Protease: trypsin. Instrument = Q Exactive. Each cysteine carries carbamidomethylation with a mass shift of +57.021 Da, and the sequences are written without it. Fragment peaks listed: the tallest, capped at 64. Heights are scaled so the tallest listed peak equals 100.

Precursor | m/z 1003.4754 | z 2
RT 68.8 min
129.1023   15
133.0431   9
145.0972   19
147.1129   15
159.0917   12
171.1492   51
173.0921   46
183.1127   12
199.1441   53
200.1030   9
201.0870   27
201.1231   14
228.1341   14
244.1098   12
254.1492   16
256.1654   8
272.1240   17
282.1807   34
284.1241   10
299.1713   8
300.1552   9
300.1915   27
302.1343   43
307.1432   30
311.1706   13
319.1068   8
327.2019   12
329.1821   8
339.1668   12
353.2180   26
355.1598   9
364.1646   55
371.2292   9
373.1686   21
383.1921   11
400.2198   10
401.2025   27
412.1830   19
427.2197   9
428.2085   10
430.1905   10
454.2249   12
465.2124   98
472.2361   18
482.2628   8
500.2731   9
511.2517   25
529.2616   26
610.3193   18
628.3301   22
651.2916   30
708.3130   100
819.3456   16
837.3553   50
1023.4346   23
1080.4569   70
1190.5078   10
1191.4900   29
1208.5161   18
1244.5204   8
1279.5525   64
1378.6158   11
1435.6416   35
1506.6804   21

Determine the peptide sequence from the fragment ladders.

From precursor m/z 1003.4754 and charge 2+, the neutral mass comes to 2004.936 Da.

y ladder, starting at 19.018 for water plus a proton, read from the C-terminus:
y1 147.1129: +128.0951 = K
y2 307.1432: +160.0303 = C(+57.02)
y3 364.1646: +57.0214 = G
y4 465.2124: +101.0478 = T
y5 651.2916: +186.0792 = W
y6 708.3130: +57.0214 = G
y7 837.3553: +129.0423 = E
y8 1023.4346: +186.0793 = W
y9 1080.4569: +57.0223 = G
y10 1208.5161: +128.0592 = Q
y11 1279.5525: +71.0364 = A
y12 1378.6158: +99.0633 = V
y13 1435.6416: +57.0258 = G
y14 1506.6804: +71.0388 = A
Last y -> MH+ (whole peptide): 499.26 = an unresolved gap

b ladder, read from the N-terminal end, beginning with a proton (1.007):
b2 199.1441: +198.1368 = possibly V + V
b3 300.1915: +101.0474 = T
b4 371.2292: +71.0377 = A
b5 500.2731: +129.0439 = E
b ion 628.3301: +128.0570 = possibly Q, or A + G (order not shown)

These singly charged ions give only part of the sequence: <198.1368>TAEAGVAQGWEGWTGCK.

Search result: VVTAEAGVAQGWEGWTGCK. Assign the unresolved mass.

198.1368: VV, 198.137 by calculation
Calculated mass 2004.936 Da; observed 2004.936 Da.

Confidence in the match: 0.99
Peak labels: 708.31: y6, 465.21: y4, 1080.46: y9, 1279.55: y11, 364.16: y3, 199.14: b2, 171.15: a2, 837.36: y7, 173.09: TA internal, 302.13: TAE internal, 1435.64: y13, 282.18: b3-H2O, 307.14: y2, 651.29: y5, 1191.49: y10-NH3, 300.19: b3, 201.09: AE internal, 401.20: VTAE internal, 353.22: b4-H2O, 1023.43: y8, 628.33: b7, 373.17: TAEA internal, 1506.68: y14, 145.10: TA-CO internal, 610.32: b7-H2O, 1208.52: y10, 272.12: AEA internal, 819.35: y7-H2O, 129.10: y1-H2O, 147.11: y1, 201.12: VT internal, 228.13: AGV internal, 159.09: immonium W, 244.11: GW internal, 183.11: VT-H2O internal, 1378.62: y12, 284.12: TAE-H2O internal, 1190.51: y10-H2O, 200.10: AQ internal, 371.23: b4, 133.04: immonium C(cam), 500.27: b5, 319.11: TGC internal, 482.26: b5-H2O, 299.17: VAQ internal